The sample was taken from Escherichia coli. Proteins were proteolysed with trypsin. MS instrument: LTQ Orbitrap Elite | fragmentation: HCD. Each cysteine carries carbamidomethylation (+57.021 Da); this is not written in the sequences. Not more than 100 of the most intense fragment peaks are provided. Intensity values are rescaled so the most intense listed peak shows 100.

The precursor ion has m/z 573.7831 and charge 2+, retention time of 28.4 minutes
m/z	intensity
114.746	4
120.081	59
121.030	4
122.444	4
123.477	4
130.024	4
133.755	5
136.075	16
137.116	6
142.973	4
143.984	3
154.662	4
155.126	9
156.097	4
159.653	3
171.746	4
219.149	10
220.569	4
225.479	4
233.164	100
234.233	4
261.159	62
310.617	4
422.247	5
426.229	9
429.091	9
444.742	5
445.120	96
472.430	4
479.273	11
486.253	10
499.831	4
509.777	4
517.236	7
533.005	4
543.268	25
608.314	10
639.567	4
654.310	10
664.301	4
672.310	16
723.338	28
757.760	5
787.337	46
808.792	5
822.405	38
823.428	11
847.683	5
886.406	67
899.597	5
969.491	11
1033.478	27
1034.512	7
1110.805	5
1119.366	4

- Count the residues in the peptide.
  10 residues.

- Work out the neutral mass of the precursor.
  That works out to 1145.552 Da: (m/z − 1.00728) × 2.

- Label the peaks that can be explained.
  imm(F): 120.081
y1-H2O: 137.116
y1: 155.126
a2: 233.164
b2: 261.159
y4-CH4SO: 422.247
y5-CH4SO: 479.273
y9^2: 517.236
y5: 543.268
y6-CH4SO: 608.314
y6: 672.310
y7-CH4SO: 723.338
y7: 787.337
y8-CH4SO: 822.405
y8: 886.406
y9: 1033.478

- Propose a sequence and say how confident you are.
  IFVDEGPSM(ox)K(+8) [almost certain]

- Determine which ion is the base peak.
  m/z 233.164 is identified as a2, representing the first 2 residues (IF), charge 1+, minus CO.

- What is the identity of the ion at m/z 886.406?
  The peak at m/z 886.406 is y8: the last 8 residues (VDEGPSMK), charge 1+.